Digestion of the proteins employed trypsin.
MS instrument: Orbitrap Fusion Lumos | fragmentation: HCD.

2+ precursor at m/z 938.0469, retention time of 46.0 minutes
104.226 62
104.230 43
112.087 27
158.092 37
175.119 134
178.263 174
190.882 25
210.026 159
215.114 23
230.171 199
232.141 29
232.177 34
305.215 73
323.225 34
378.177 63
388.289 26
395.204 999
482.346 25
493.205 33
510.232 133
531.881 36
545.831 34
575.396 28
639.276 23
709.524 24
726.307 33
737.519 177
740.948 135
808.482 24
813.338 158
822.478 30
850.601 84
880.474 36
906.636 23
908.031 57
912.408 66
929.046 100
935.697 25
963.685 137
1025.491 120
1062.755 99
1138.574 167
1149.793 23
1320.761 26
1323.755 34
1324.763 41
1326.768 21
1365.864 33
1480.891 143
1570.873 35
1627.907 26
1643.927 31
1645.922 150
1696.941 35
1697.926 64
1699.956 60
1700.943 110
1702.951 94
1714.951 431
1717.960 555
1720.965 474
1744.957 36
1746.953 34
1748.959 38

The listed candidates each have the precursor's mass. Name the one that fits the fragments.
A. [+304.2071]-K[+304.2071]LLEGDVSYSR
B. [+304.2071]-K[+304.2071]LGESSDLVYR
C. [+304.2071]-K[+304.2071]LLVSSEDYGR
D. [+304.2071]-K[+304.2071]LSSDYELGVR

C fits best. b and y ions with a match: 8 for A, 6 for B, 20 for C and 6 for D.

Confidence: almost certain
Peak annotations: immonium R-NH3 at 112.087; y1-NH3+ at 158.092; y1+ at 175.119; y2-NH3+ at 215.114; y2+ at 232.141; tag ion at 305.215; y3-NH3+ at 378.177; y3+ at 395.204; y4-NH3+ at 493.205; y4+ at 510.232; b5++ at 575.396; y5+ at 639.276; a1+ at 709.524; y6+ at 726.307; b1+ at 737.519; b8++ at 740.948; y7+ at 813.338; b9++ at 822.478; b2+ at 850.601; y8+ at 912.408; parent-H2O++ at 929.046; a3+ at 935.697; b3+ at 963.685; y9+ at 1025.491; b4+ at 1062.755; y10+ at 1138.574; b5+ at 1149.793; b7+ at 1365.864; b8+ at 1480.891